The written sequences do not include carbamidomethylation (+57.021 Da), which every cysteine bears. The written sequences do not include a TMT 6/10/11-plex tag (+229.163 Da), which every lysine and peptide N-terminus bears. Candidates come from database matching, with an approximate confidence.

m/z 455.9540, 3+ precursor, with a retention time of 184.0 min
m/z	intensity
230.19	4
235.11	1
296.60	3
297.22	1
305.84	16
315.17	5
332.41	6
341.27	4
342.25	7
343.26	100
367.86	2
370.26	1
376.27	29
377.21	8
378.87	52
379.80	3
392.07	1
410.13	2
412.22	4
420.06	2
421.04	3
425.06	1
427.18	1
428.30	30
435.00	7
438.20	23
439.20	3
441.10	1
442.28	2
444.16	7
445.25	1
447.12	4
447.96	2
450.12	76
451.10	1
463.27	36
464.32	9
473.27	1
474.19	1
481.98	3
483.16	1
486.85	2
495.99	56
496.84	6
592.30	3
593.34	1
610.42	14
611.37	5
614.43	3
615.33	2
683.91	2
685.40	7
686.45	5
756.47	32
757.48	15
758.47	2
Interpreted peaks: 376.27 y1; 463.27 y2; 610.42 y3; 305.84 y3^2; 341.27 y4^2; 614.43 b4; 685.40 b5; 343.26 b5^2; 756.47 b6; 378.87 b6^2; 495.99 b8^2; 592.30 y3-18; 450.12 precursor-18^3; 377.21 y1+i; 464.32 y2+i; 593.34 y3-18+i; 611.37 y3+i; 757.48 b6+i
Peptide matches:
1. ASILAAFSK (very strong)
Molecular formula: C58[13C]8H110N12[15N]2O16 | Precursor error: -2.3 ppm | Intensity explained: 75% | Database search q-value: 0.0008

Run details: Species of origin: Rattus norvegicus. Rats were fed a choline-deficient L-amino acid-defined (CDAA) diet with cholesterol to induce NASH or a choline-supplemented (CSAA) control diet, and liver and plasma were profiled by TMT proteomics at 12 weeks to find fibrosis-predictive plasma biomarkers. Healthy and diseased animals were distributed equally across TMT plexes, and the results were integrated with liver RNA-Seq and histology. Experimental condition: strain: Han Wistar (RjHan:WI); time: 12 weeks on diet; diet: CDAA and CSAA animals mixed in one TMT plex. The digest was prepared with trypsin. Measured on Orbitrap Fusion Lumos (CID). Fragment masses are of low resolution, good to about 0.5 m/z.